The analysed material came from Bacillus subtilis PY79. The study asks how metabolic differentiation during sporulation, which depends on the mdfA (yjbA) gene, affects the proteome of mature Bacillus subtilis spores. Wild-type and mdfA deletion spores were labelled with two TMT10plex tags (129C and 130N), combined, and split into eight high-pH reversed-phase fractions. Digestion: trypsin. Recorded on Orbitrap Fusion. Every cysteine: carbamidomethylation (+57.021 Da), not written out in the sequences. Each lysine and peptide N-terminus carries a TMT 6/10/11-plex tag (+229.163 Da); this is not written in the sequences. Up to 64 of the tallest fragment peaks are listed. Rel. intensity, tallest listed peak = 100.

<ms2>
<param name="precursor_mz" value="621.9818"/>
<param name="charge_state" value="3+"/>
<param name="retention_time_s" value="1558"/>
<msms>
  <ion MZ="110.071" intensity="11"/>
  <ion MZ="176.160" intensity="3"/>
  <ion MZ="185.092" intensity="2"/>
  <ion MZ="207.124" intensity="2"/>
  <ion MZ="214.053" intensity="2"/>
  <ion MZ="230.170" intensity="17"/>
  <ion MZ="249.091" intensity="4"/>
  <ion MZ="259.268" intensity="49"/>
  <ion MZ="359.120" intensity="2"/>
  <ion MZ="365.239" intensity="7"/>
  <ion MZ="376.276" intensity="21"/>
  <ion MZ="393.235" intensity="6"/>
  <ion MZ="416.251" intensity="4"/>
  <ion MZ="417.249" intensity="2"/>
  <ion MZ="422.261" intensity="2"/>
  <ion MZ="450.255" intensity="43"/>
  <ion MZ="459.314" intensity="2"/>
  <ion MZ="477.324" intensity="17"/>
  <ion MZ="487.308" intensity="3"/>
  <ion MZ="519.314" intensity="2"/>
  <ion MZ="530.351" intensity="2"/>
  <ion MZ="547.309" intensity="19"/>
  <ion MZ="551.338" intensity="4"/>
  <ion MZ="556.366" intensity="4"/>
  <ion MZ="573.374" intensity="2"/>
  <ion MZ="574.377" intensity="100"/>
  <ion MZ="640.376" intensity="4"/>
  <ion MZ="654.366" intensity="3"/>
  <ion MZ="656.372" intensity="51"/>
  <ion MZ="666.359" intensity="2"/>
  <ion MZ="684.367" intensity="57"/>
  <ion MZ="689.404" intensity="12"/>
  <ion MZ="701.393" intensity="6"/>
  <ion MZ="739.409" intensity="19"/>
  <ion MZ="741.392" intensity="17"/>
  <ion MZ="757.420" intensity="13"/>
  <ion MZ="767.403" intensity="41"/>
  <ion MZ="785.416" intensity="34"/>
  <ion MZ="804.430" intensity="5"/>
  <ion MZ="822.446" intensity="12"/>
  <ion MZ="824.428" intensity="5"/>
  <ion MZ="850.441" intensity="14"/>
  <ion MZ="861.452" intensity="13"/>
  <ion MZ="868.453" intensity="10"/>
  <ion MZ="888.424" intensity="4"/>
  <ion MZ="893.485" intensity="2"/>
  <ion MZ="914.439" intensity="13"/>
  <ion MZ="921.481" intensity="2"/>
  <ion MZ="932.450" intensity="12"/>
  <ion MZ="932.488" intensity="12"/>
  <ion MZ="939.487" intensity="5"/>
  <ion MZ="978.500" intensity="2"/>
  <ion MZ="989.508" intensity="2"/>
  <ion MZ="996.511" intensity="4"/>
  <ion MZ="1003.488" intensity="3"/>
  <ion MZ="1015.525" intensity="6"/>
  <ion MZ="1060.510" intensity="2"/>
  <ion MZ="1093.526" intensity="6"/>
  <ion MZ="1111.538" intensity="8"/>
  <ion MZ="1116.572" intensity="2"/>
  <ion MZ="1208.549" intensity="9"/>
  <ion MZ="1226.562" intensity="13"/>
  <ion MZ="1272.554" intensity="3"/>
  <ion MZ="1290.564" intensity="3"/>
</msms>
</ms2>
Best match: YGPHTM(+15.99)AGDDPTK
Reliability: 99%
Mods: oxidation on M6
Chemical formula: C75[13C]8H128N18[15N]2O26S
Monoisotopic mass: 1862.9238 Da
Cleavages seen: 12 of 12
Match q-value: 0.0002
Protein match: Pyruvate dehydrogenase E1 component subunit alpha (pdhA, P21881)
Protein positions: 271-283
Measured neutral mass: 1862.924 Da
Residues the ladder does not order: none
Peak labels:
mz,ion
376.276,y1 +K
477.324,y2 +T
574.377,y3 +P
689.404,y4 +D
804.430,y5 +D
861.452,y6 +G
932.488,y7 +A
393.235,b1 +Y
450.255,b2 +G
547.309,b3 +P
684.367,b4 +H
785.416,b5 +T
932.450,b6 +M(+15.99)
1003.488,b7 +A
1060.510,b8 +G
1290.564,b10 +DD
459.314,y2-H2O
556.366,y3-H2O
1015.525,y8-CH4SO
1116.572,y9-CH4SO
666.359,b4-H2O
767.403,b5-H2O
868.453,b6-CH4SO
914.439,b6-H2O
939.487,b7-CH4SO
996.511,b8-CH4SO
1111.538,b9-CH4SO
1226.562,b10-CH4SO
1272.554,b10-H2O
365.239,a1
422.261,a2
519.314,a3
656.372,a4
757.420,a5
249.091,internal-TM(+15.99)
359.120,internal-AGDD
110.071,Imm-H
230.170,cleaved tag